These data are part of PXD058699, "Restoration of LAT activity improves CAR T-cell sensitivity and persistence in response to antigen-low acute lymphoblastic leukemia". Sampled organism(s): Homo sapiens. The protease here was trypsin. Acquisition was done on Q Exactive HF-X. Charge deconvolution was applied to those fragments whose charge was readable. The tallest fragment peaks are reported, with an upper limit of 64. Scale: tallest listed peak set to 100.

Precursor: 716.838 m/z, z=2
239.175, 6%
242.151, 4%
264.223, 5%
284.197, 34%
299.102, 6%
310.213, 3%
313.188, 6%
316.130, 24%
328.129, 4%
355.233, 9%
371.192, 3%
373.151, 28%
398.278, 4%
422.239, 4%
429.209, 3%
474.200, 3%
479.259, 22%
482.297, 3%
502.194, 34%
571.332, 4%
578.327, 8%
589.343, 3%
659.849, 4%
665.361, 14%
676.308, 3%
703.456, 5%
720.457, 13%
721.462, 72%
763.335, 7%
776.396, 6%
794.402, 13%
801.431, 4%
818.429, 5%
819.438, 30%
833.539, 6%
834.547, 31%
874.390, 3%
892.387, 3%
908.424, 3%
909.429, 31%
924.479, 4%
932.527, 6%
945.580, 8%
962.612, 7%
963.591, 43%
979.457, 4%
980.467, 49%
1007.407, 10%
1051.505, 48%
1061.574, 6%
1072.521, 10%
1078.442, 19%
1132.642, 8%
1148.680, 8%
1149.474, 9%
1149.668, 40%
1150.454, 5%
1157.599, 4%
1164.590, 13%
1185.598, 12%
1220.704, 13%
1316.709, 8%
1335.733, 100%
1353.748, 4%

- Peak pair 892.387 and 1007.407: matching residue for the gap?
  That is a gap of 115.020, so it matches aspartate (D) (residue mass 115.027).

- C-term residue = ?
  The residue is lysine (K).

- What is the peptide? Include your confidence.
  GILAADESVGS[Phospho]MAK[Label:2H(4)] (0.98)

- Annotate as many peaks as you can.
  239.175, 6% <unassigned>
242.151, 4% <unassigned>
264.223, 5% <unassigned>
284.197, 34% <b3>
299.102, 6% <unassigned>
310.213, 3% <unassigned>
313.188, 6% <unassigned>
316.130, 24% <unassigned>
328.129, 4% <unassigned>
355.233, 9% <b4>
371.192, 3% <internal LAAD>
373.151, 28% <unassigned>
398.278, 4% <unassigned>
422.239, 4% <y4-H3PO4>
429.209, 3% <unassigned>
474.200, 3% <unassigned>
479.259, 22% <y5-H3PO4>
482.297, 3% <unassigned>
502.194, 34% <unassigned>
571.332, 4% <unassigned>
578.327, 8% <y6-H3PO4>
589.343, 3% <unassigned>
659.849, 4% <unassigned>
665.361, 14% <y7-H3PO4>
676.308, 3% <y6>
703.456, 5% <unassigned>
720.457, 13% <unassigned>
721.462, 72% <unassigned>
763.335, 7% <y7>
776.396, 6% <unassigned>
794.402, 13% <y8-H3PO4>
801.431, 4% <unassigned>
818.429, 5% <unassigned>
819.438, 30% <unassigned>
833.539, 6% <unassigned>
834.547, 31% <unassigned>
874.390, 3% <unassigned>
892.387, 3% <y8>
908.424, 3% <unassigned>
909.429, 31% <y9-H3PO4>
924.479, 4% <unassigned>
932.527, 6% <unassigned>
945.580, 8% <unassigned>
962.612, 7% <unassigned>
963.591, 43% <unassigned>
979.457, 4% <unassigned>
980.467, 49% <y10-H3PO4>
1007.407, 10% <y9>
1051.505, 48% <y11-H3PO4>
1061.574, 6% <unassigned>
1072.521, 10% <unassigned>
1078.442, 19% <y10>
1132.642, 8% <unassigned>
1148.680, 8% <unassigned>
1149.474, 9% <y11>
1149.668, 40% <unassigned>
1150.454, 5% <unassigned>
1157.599, 4% <unassigned>
1164.590, 13% <y12-H3PO4>
1185.598, 12% <unassigned>
1220.704, 13% <unassigned>
1316.709, 8% <unassigned>
1335.733, 100% <unassigned>
1353.748, 4% <unassigned>